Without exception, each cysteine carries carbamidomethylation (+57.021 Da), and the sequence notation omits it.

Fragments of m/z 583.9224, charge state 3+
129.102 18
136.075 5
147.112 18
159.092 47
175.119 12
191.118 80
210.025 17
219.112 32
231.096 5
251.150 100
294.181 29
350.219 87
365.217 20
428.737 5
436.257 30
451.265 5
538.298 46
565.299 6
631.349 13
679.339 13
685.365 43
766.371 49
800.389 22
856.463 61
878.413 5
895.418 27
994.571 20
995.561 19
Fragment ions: 129.102 = y1-H2O, 147.112 = y1, 191.118 = a2, 219.112 = b2, 294.181 = y2, 365.217 = y3, 436.257 = y4, 565.299 = y5, 679.339 = y6, 766.371 = y7, 895.418 = y8
Possible identities:
  AFFCNSGAESNEAAFK: 99%
Elemental formula: C76H108N20O26S
Precursor mass error: -0.6 ppm
Cleavages seen: 9 of 15
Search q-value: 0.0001
Protein: Acetylornithine aminotransferase (argD, P59319)
Location: 102-117
Species: Pseudomonas putida
Order not fixed by the main ion series: A1-F2, F3-A8

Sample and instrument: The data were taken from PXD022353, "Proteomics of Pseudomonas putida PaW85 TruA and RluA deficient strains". The sample comes from Pseudomonas putida KT2440. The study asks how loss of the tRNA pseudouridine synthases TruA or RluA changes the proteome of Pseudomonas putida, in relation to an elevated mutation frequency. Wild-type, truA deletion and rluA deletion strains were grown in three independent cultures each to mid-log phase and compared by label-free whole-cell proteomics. Sample conditions: strain: PaW85 (KT2440 isogenic); material: whole cells; genotype: truA deletion; medium: M9 glucose + casamino acids; time: mid-log phase. Peptides were produced with trypsin as the protease. Data acquired on LTQ Orbitrap XL.